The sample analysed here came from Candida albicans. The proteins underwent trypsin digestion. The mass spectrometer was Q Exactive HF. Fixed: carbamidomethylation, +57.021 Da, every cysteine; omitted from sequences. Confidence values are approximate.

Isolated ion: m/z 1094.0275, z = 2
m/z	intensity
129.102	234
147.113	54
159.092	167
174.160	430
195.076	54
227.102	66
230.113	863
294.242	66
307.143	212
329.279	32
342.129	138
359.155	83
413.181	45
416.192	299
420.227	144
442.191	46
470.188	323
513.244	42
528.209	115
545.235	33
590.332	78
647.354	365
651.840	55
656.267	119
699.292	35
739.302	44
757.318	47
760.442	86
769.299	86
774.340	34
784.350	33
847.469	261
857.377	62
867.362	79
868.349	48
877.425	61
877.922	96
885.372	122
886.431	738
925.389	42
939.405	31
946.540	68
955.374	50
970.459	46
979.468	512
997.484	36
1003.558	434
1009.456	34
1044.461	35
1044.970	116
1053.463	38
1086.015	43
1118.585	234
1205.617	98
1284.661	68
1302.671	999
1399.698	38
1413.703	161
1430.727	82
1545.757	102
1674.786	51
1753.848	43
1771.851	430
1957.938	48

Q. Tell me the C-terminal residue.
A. Residue: lysine (K).

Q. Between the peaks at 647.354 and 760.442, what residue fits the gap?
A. Difference 113.088, in line with leucine or isoleucine (L/I) (residue mass 113.084).

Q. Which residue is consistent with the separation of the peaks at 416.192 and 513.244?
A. Spacing 97.052 -> proline (P), residue mass 97.053.

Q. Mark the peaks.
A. y1 +K = 147.11; y2 +C = 307.14; y3 +L = 420.23; y5 +GL = 590.33; y6 +G = 647.35; y7 +I = 760.44; y8 +S = 847.47; y9 +V = 946.54; y10 +G = 1003.56; y11 +N[+0.9840] = 1118.59; y12 +S = 1205.62; y13 +P = 1302.67; y13++ = 651.84; y14 +Q = 1430.73; y15 +D = 1545.76; y16 +E = 1674.79; y17 +P = 1771.85; y17++ = 886.43; y18 +W = 1957.94; y18++ = 979.47; b2 +TQ = 230.11; b3 +W = 416.19; b4 +P = 513.24; b6 +ED = 757.32; b7 +Q = 885.37; y1-H2O = 129.10; y13-H2O = 1284.66; y14-NH3 = 1413.70; y17-H2O = 1753.85; y17-H2O++ = 877.43; y17-NH3++ = 877.92; y18-H2O++ = 970.46; b6-H2O = 739.30; b7-H2O = 867.36; b7-NH3 = 868.35; a7 = 857.38; PE internal = 227.10; PED internal = 342.13; SN[+0.9840]GV internal = 359.16; WPE internal = 413.18; PEDQ internal = 470.19; WPED internal = 528.21; Imm-W = 159.09

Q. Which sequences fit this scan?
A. TQWPEDQPSN[+0.9840]GVSIGGLLCK
Conf.: very high
Next best: none

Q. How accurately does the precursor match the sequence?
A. The expected m/z is 1094.0230, making the error +4.1 ppm.

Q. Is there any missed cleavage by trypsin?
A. Count: 0.

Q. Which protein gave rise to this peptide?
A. Secreted beta-glucosidase SUN41 (SUN41, Q59NP5), residues 219 to 238.

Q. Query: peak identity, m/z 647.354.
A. The ion at m/z 647.354 is y6, corresponding to the last 6 residues (GGLLCK), charge 1+.